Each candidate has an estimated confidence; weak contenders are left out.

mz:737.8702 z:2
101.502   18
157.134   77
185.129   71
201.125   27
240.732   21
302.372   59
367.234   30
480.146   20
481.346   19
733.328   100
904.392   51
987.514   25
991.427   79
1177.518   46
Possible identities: {"AIISVSGNPNC[Carbamidomethyl]QSK": "90%"}
Explained intensity: 75%; Backbone bonds with an ion: 5 of 13; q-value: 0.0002; Source protein: Mitochondrial inner membrane protease ATP23 (ATP23, P53722); Protein positions: 188-201; Species: Saccharomyces cerevisiae
Peak assignments: 157.134 a2, 185.129 b2, 201.125 int. IS, 367.234 b4-H2O, 733.328 y6, 904.392 y8, 991.427 y9, 1177.518 y11

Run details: organism=Saccharomyces cerevisiae. Complexome profiling of yeast mitochondria: digitonin-solubilised mitochondrial protein assemblies were separated by blue native gel electrophoresis, the gel lane was cryo-sliced into 0.3 mm slices and each slice was analysed by quantitative LC-MS to build abundance-mass profiles for the mitochondrial proteome. The profiles were used to find assemblies and quality-control factors at the protein import gate. The sample: material: isolated mitochondria; extract: digitonin-solubilised protein complexes, blue native gel slice; fraction: gel slice 113. The digesting enzyme was trypsin. Measured on Orbitrap Exploris 480.